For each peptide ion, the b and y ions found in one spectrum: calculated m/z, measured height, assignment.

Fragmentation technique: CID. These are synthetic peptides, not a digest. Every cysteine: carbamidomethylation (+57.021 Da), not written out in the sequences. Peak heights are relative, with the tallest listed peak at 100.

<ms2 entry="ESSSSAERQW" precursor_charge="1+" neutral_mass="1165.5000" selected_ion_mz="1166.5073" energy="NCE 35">
<mz>489.257 549.215 618.299 678.258 689.337 776.369 834.359 863.401 950.433 962.417 1037.465</mz>
<RelativeIntensity>37 1 2 2 5 6 44 5 8 43 100</RelativeIntensity>
<assignment>"y3" "b6" "y4" "b7" "y5" "y6" "b8" "y7" "y8" "b9" "y9"</assignment>
</ms2>

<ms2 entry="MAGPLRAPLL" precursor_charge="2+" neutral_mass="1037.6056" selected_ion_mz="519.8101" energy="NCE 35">
<mz>203.085 245.186 260.106 342.239 357.159 390.261 397.721 413.276 418.771 454.263 470.243 569.377 626.344 682.461 697.381 779.514 794.434 836.535 907.518</mz>
<RelativeIntensity>12 8 12 15 2 25 15 23 100 91 10 12 15 3 21 17 5 51 16</RelativeIntensity>
<assignment>"b2" "y2" "b3" "y3" "b4" "y7²⁺" "b8²⁺" "y4" "y8²⁺" "b9²⁺" "b5" "y5" "b6" "y6" "b7" "y7" "b8" "y8" "b9"</assignment>
</ms2>

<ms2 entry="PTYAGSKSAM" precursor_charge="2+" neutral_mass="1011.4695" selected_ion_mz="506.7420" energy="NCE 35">
<mz>150.058 199.108 221.095 308.127 326.160 353.182 362.171 396.698 407.692 432.217 433.208 436.222 458.216 490.230 523.254 577.262 580.276 651.313 705.357 792.389 814.376 863.426 915.424</mz>
<RelativeIntensity>5 27 4 3 1 2 18 5 4 10 35 9 4 7 10 8 78 61 11 7 100 21 19</RelativeIntensity>
<assignment>"y1" "b2" "y2" "y3" "y7²⁺" "b7²⁺" "b3" "b8²⁺" "y8²⁺" "b9²⁺" "b4" "y4" "y9²⁺" "b5" "y5" "b6" "y6" "y7" "b7" "b8" "y8" "b9" "y9"</assignment>
</ms2>

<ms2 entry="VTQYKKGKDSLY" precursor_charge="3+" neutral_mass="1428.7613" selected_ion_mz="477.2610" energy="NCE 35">
<mz>182.081 201.123 310.674 374.721 382.197 405.721 467.279 469.769 492.245 524.793 551.301 568.309 615.330 625.319 665.854 682.341 810.436</mz>
<RelativeIntensity>22 9 3 3 1 7 2 2 1 10 16 1 97 100 71 5 2</RelativeIntensity>
<assignment>"y1" "b2" "b5²⁺" "b6²⁺" "y3" "y7²⁺" "b8²⁺" "y8²⁺" "b4" "b9²⁺" "y9²⁺" "b10²⁺" "y10²⁺" "y5" "y11²⁺" "y6" "y7"</assignment>
</ms2>

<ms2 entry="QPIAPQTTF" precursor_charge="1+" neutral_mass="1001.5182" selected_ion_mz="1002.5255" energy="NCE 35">
<mz>410.240 496.240 507.293 593.293 635.351 664.330 736.399 777.414 837.446 874.467</mz>
<RelativeIntensity>10 1 4 100 3 47 3 6 25 3</RelativeIntensity>
<assignment>"b4" "y4" "b5" "y5" "b6" "y6" "b7" "y7" "b8" "y8"</assignment>
</ms2>

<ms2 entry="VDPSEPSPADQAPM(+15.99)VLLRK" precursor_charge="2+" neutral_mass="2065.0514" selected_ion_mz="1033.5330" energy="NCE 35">
<mz>769.922 872.539 926.485 943.576 960.480 995.432 1071.634 1354.751 1538.836</mz>
<RelativeIntensity>10 2 100 1 2 3 6 1 3</RelativeIntensity>
<assignment>"y14²⁺" "y7" "y17²⁺" "y8" "b18²⁺" "b10" "y9" "y12" "y14"</assignment>
</ms2>

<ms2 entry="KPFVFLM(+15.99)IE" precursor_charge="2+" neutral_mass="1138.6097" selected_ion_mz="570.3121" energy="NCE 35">
<mz>226.155 261.145 310.184 366.726 373.223 408.180 440.243 472.292 496.786 521.264 619.360 668.332 732.444 767.401 879.480 914.469 992.564 1011.522</mz>
<RelativeIntensity>8 36 2 2 6 40 43 59 36 24 19 43 34 7 100 6 53 1</RelativeIntensity>
<assignment>"b2" "y2" "b5²⁺" "b6²⁺" "b3" "y3" "b7²⁺" "b4" "b8²⁺" "y4" "b5" "y5" "b6" "y6" "b7" "y7" "b8" "y8"</assignment>
</ms2>

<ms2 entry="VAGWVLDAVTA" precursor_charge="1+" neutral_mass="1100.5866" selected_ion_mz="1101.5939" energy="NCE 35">
<mz>414.214 513.282 589.319 626.366 741.393 812.430 874.467 911.499 931.488 1012.546</mz>
<RelativeIntensity>1 2 2 6 11 44 1 100 1 25</RelativeIntensity>
<assignment>"b4" "b5" "y6" "b6" "b7" "b8" "y8" "b9" "y9" "b10"</assignment>
</ms2>